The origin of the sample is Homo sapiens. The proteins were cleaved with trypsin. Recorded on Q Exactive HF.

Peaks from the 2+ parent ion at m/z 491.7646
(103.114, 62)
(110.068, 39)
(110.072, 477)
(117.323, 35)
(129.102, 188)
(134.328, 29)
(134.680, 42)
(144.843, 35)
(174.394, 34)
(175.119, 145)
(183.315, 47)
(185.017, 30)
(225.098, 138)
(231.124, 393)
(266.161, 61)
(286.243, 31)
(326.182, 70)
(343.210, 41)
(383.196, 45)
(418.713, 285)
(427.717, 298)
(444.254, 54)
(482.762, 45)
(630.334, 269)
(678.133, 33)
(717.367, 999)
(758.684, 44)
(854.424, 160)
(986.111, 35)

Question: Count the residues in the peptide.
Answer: The peptide is 8 residues long.

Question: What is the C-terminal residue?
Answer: R, arginine.

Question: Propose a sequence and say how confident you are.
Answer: KHSWTPAR
ID confidence: secure

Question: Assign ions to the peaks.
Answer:
717.367,y(6)
110.072,H immonium
427.717,y(7)^2
418.713,y(7)-H2O^2
630.334,y(5)
854.424,y(7)
175.119,y(1)
225.098,HS internal
326.182,y(3)-NH3
266.161,b(2)
444.254,y(4)
482.762,precursor-H2O^2
343.210,y(3)

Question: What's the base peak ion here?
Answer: What appears at m/z 717.367 is y(6), namely the last 6 residues (SWTPAR), charge 1+.

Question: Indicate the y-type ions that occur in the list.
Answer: y1, y3, y4, y5, y6 and y7.

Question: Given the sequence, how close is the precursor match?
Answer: Calculated m/z: 491.7645; error: +0.2 ppm.